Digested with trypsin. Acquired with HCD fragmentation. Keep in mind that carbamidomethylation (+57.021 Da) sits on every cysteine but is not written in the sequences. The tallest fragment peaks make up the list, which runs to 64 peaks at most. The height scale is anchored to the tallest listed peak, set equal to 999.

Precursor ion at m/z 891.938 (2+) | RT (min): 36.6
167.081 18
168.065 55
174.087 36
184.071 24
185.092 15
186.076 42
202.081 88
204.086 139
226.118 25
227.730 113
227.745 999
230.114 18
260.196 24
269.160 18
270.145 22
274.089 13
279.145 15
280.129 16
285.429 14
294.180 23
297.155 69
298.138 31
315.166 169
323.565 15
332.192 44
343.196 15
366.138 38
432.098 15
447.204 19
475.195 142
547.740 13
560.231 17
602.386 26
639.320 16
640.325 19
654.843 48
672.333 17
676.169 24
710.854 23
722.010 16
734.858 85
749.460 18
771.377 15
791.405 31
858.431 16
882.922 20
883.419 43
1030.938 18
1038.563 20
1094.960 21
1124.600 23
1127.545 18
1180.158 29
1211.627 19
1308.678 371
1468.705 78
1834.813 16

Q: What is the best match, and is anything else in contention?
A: NSLCPSSSNSFTQLLK
Confidence in the match: very strong

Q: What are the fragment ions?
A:
y12: 1308.678
b3: 315.166
b4: 475.195
b2: 202.081
y13++: 734.858
y13: 1468.705
b3-H2O: 297.155
y12++: 654.843
p-NH3++: 883.419
a2: 174.087
y14++: 791.405
b3-NH3: 298.138
y5: 602.386
y2: 260.196
b2-H2O: 184.071
y10: 1124.600
p-H2O++: 882.922
a4: 447.204
y11: 1211.627
internal TQ: 230.114
y6: 749.460
internal PS-H2O: 167.081
internal PSSSNS: 560.231
internal PS: 185.092
internal TQL: 343.196

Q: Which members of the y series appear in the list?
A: y2, y5, y6, y10, y11, y12, y13 and y14.

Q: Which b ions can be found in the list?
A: b2, b3 and b4.

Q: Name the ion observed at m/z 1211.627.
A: m/z 1211.627 is identified as y11, representing the last 11 residues (SSSNSFTQLLK), charge 1+.

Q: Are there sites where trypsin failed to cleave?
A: None were missed.